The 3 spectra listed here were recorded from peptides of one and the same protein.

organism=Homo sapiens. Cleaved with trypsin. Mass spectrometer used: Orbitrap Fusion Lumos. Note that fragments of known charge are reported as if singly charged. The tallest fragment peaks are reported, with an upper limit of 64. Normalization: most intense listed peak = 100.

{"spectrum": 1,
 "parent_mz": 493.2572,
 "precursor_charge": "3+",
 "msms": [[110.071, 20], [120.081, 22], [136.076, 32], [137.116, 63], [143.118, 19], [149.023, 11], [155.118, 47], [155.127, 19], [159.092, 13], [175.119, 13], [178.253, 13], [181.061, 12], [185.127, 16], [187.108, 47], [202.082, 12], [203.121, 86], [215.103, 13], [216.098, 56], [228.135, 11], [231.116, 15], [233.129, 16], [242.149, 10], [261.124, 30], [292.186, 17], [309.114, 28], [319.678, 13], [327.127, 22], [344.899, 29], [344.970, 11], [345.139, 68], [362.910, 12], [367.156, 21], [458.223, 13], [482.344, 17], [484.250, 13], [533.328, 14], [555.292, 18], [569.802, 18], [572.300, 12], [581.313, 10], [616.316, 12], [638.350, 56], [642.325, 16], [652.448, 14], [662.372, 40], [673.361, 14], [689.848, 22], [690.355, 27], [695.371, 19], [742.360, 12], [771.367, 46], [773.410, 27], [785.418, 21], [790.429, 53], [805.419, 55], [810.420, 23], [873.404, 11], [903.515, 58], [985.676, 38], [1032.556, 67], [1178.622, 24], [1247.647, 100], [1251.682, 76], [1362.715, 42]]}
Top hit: VMSQEIQEQLHK(+8.01) (99%)
Fragment ions: 1247.65 [y10], 203.12 [a2], 345.14 [internal SQE], 1032.56 [y8], 137.12 [y1-H2O], 903.52 [y7], 790.43 [y6], 662.37 [y5], 690.36 [y11^2 13C], 773.41 [y6-NH3], 327.13 [internal SQE-H2O], 689.85 [y11^2], 110.07 [imm(H)], 155.13 [y1], 292.19 [y2], 231.12 [b2], 533.33 [y4], 458.22 [internal SQEI], 572.30 [y9-NH3^2]

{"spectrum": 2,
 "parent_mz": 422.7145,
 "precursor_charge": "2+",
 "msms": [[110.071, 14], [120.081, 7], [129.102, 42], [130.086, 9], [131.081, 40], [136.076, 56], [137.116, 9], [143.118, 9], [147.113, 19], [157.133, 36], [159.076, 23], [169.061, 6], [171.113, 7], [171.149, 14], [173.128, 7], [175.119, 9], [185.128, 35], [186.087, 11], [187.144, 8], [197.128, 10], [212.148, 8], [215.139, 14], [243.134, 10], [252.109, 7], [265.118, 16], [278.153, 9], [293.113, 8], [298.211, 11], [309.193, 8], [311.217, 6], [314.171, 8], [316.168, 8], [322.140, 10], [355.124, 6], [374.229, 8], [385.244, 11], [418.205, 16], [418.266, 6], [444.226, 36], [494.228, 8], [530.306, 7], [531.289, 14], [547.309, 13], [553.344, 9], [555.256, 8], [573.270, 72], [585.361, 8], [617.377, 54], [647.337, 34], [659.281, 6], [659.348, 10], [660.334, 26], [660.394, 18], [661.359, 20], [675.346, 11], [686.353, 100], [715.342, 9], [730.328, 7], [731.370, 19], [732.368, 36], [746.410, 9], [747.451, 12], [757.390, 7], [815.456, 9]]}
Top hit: SALEQMR(+10.01) (99%)
Fragment ions: 686.35 [y5], 573.27 [y4], 131.08 [a2], 444.23 [y3], 185.13 [y1], 159.08 [b2], 555.26 [y4-H2O], 314.17 [internal ALE], 316.17 [y2], 757.39 [y6]

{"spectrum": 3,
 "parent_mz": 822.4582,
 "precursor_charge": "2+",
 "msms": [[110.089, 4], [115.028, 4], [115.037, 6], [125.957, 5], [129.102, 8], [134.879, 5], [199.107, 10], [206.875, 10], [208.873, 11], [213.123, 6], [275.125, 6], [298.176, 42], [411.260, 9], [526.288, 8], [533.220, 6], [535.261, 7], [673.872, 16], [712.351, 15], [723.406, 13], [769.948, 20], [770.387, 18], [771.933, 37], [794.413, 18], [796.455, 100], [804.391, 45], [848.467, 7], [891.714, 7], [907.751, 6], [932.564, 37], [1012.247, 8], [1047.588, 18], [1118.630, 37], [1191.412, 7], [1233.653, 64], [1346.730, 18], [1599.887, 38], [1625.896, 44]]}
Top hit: TPVIDADK(+8.01)PVSSQLR(+10.01) (99%)
Fragment ions: 796.46 [y7], 1233.65 [y11], 298.18 [b3], 771.93 [y14^2], 932.56 [y8], 1118.63 [y10], 1047.59 [y9], 673.87 [y12^2], 712.35 [b7], 723.41 [y13^2], 199.11 [b2], 411.26 [b4], 526.29 [b5], 848.47 [b8]

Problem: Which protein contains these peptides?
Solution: Cytoplasmic dynein 1 heavy chain 1 (DYNC1H1, Q14204).